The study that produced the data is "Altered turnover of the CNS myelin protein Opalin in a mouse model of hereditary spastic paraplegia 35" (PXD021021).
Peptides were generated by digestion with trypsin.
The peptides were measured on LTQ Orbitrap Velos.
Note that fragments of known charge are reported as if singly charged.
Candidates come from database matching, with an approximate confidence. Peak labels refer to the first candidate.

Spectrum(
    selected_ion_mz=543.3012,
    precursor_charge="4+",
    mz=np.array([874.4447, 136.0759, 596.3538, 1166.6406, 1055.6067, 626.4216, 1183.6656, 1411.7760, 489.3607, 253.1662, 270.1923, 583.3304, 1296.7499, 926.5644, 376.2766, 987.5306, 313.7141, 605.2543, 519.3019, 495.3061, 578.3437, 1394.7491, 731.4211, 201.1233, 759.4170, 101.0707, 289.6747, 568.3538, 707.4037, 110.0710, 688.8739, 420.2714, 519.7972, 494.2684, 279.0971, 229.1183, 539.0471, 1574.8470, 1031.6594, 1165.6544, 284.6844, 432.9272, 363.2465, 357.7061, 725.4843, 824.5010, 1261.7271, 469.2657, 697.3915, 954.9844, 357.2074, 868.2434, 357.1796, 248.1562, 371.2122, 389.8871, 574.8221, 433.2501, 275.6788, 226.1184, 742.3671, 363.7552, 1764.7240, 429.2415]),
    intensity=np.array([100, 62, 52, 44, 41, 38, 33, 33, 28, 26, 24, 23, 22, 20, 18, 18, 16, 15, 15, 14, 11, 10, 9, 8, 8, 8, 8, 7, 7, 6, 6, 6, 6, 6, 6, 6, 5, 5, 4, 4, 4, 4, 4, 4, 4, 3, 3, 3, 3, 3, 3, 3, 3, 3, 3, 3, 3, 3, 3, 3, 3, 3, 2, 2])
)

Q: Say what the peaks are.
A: y1 at 376.28; y2 at 489.36; y3 at 626.42; y3²⁺ at 313.71; y4 at 725.48; y4²⁺ at 363.25; y5²⁺ at 420.27; y6 at 926.56; y7 at 1055.61; y8 at 1183.67; y9 at 1296.75; y10 at 1411.78; y11 at 1574.85; b2 at 270.19; b4 at 495.31; b4²⁺ at 248.16; b5 at 596.35; b6 at 759.42; b7 at 874.44; b8 at 987.53; b8²⁺ at 494.27; y7-H2O²⁺ at 519.30; y7-NH3²⁺ at 519.80; y8-H2O at 1165.65; y8-NH3 at 1166.64; y8-H2O²⁺ at 583.33; y10-NH3 at 1394.75; y10-H2O²⁺ at 697.39; b2-NH3 at 253.17; b5-H2O at 578.34; b5-H2O²⁺ at 289.67; a5 at 568.35; a6 at 731.42; parent-NH3⁴⁺ at 539.05; int DL-CO at 201.12; int PQ at 226.12; int DL at 229.12; int YD at 279.10; int DLQ at 357.18; int PQTYD at 605.25; imm. Q at 101.07; imm. H at 110.07; imm. Y at 136.08

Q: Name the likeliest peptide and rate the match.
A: LRPQTYDLQESNVHLK[TMT6plex] (99%)

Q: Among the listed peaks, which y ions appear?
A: y1, y2, y3, y4, y5, y6, y7, y8, y9, y10 and y11.

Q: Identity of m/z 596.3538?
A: That peak, m/z 596.3538, is b5: the first 5 residues (LRPQT), charge 1+.